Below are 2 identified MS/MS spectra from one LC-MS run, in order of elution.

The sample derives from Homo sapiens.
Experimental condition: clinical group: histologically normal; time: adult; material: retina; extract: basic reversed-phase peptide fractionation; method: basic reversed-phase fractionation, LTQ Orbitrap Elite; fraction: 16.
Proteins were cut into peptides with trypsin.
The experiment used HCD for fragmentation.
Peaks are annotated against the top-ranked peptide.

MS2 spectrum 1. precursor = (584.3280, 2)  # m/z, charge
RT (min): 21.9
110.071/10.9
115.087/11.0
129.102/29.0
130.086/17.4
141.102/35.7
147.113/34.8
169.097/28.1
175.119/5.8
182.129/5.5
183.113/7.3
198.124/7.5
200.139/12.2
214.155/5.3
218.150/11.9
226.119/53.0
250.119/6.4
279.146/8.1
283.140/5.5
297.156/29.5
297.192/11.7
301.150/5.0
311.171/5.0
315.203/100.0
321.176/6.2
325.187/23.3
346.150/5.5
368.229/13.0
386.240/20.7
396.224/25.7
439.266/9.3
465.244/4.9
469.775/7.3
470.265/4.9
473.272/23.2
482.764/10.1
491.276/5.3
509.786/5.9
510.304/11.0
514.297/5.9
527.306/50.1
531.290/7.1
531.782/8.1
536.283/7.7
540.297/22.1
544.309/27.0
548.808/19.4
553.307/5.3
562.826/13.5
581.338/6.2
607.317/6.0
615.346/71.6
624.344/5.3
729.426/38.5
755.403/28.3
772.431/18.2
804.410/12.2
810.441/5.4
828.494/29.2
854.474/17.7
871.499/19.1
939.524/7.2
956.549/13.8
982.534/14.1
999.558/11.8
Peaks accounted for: 147.113 -> y(1), 218.150 -> y(2), 315.203 -> y(3), 386.240 -> y(4), 473.272 -> y(5), 544.309 -> y(6), 615.346 -> y(7), 772.431 -> y(8), 871.499 -> y(9), 999.558 -> y(10), 548.808 -> y(11)^2, 169.097 -> b(2), 297.156 -> b(3), 396.224 -> b(4), 553.307 -> b(5), 624.344 -> b(6), 129.102 -> y(1)-H2O, 130.086 -> y(1)-NH3, 200.139 -> y(2)-H2O, 297.192 -> y(3)-H2O, 368.229 -> y(4)-H2O, 755.403 -> y(8)-NH3, 854.474 -> y(9)-NH3, 982.534 -> y(10)-NH3, 491.276 -> y(10)-H2O^2, 540.297 -> y(11)-NH3^2, 279.146 -> b(3)-H2O, 536.283 -> b(5)-NH3, 607.317 -> b(6)-NH3, 141.102 -> a(2), 198.124 -> int PQ-CO, 226.119 -> int PQ, 301.150 -> int AASA, 325.187 -> int PQV
Leading candidate: APQVR(cit)AASAPAK
How sure: firm
Mods: citrullination on R5 | Elemental formula: C50H86N16O16

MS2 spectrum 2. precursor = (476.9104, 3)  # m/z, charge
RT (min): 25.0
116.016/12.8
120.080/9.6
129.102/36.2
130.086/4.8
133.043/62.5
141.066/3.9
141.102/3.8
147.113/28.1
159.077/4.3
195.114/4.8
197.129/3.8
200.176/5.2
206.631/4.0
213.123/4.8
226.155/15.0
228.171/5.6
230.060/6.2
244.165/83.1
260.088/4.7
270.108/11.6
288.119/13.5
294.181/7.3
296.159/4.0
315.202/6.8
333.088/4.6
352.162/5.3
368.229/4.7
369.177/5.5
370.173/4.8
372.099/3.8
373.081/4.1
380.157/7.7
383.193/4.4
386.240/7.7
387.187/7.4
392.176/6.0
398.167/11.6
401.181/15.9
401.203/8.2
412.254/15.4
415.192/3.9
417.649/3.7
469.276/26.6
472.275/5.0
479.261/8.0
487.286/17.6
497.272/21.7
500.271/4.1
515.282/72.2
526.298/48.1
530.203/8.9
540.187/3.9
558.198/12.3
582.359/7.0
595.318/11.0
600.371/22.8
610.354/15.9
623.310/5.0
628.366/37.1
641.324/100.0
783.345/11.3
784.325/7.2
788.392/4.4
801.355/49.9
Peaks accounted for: 147.113 -> y(1), 244.165 -> y(2), 315.202 -> y(3), 412.254 -> y(4), 206.631 -> y(4)^2, 469.276 -> y(5), 526.298 -> y(6), 641.324 -> y(7), 801.355 -> y(8), 401.181 -> y(8)^2, 228.171 -> b(2), 386.240 -> b(4), 515.282 -> b(5), 628.366 -> b(6), 788.392 -> b(7), 129.102 -> y(1)-H2O, 130.086 -> y(1)-NH3, 226.155 -> y(2)-H2O, 784.325 -> y(8)-NH3, 368.229 -> b(4)-H2O, 497.272 -> b(5)-H2O, 610.354 -> b(6)-H2O, 200.176 -> a(2), 487.286 -> a(5), 600.371 -> a(6), 141.066 -> int GT-H2O, 159.077 -> int GT, 270.108 -> int GTE-H2O, 288.119 -> int GTE, 333.088 -> int C(cam)N(deam)G, 387.187 -> int VGTE, 401.203 -> int GTEI, 133.043 -> Imm-C(cam)
Leading candidate: KVGTEIC(cam)N(deam)GGPAPK
How sure: firm
Mods: carbamidomethylation on C7 and deamidation on N8 | Elemental formula: C60H101N17O21S